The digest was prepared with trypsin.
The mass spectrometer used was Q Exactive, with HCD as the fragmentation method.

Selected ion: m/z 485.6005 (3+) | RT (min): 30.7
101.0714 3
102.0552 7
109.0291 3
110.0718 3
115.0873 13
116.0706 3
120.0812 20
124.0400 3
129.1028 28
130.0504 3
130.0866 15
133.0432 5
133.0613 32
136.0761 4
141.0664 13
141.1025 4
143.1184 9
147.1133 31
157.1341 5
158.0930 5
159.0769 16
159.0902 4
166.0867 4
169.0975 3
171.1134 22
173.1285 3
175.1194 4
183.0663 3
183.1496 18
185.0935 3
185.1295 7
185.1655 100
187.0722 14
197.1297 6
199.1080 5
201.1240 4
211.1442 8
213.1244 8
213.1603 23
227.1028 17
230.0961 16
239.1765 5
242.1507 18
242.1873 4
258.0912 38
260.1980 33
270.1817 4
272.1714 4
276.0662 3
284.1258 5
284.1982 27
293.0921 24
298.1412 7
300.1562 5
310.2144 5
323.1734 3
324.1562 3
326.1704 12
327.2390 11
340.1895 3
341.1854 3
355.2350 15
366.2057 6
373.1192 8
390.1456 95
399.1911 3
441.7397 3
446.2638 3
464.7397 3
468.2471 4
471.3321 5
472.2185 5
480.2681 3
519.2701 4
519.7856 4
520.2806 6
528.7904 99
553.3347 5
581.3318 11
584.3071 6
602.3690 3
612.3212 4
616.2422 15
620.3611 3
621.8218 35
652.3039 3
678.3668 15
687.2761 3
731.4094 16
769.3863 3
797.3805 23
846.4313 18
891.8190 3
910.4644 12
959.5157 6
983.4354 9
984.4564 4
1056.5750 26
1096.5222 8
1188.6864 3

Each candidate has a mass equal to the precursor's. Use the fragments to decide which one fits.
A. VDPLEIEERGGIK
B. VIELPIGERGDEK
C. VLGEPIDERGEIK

C
Counting the matched b and y ions gives 3 for A, 4 for B and 15 for C.

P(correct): 0.99
Ions assigned: 147.1133 is y1, 260.1980 is y2, 446.2638 is y4, 602.3690 is y5, 731.4094 is y6, 366.2057 is y6(2+), 846.4313 is y7, 959.5157 is y8, 480.2681 is y8(2+), 1056.5750 is y9, 528.7904 is y9(2+), 621.8218 is y11(2+), 678.3668 is y12(2+), 213.1603 is b2, 270.1817 is b3, 129.1028 is y1-H2O, 130.0866 is y1-NH3, 519.7856 is y9-H2O(2+), 520.2806 is y9-NH3(2+), 584.3071 is y10-H2O(2+), 185.1655 is a2, 242.1873 is a3, 284.1258 is int. GEP, 300.1562 is int. LGE, 326.1704 is int. PID, 340.1895 is int. EPI, 472.2185 is int. ERGE, 102.0552 is imm. E